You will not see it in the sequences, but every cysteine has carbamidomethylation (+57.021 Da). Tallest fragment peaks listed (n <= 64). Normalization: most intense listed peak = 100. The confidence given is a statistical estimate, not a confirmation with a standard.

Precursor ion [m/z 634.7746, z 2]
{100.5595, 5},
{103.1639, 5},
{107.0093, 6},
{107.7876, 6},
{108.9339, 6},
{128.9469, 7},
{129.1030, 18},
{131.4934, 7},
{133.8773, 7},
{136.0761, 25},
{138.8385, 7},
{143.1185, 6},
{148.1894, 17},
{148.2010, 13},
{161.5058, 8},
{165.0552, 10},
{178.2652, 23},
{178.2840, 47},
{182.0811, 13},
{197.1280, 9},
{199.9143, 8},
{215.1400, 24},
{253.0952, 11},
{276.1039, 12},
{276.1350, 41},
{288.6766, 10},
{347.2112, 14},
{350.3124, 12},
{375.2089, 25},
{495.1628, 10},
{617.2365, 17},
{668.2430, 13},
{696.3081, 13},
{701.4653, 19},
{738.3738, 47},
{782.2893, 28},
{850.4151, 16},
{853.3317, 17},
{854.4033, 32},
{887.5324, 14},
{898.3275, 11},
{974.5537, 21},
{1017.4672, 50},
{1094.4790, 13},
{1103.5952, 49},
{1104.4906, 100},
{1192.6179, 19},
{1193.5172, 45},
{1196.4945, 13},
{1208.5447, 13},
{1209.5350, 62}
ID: EIIDNHDYSY
Reliability: fairly high, 95%
Alternatives: none
Calculated monoisotopic mass: 1267.5357 Da
Precursor mass error: -0.8 ppm
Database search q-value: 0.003
Species: Homo sapiens
Residues whose order the peaks leave open: E1-D4, H6-D7
Annotated peaks: 1104.4906 c_9, 1017.4672 c_8, 854.4033 c_7, 782.2893 z_6, 136.0761 imm Y, 215.1400 a_2, 182.0811 y_1, 668.2430 z_5, 898.3275 z_7+H, 253.0952 z_2

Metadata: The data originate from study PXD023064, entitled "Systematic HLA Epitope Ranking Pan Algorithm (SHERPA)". Species sampled: Homo sapiens. Note that the peptides were measured with no protease digestion. The mass spectrometer used was Orbitrap Fusion Lumos, with EThcD as the fragmentation method.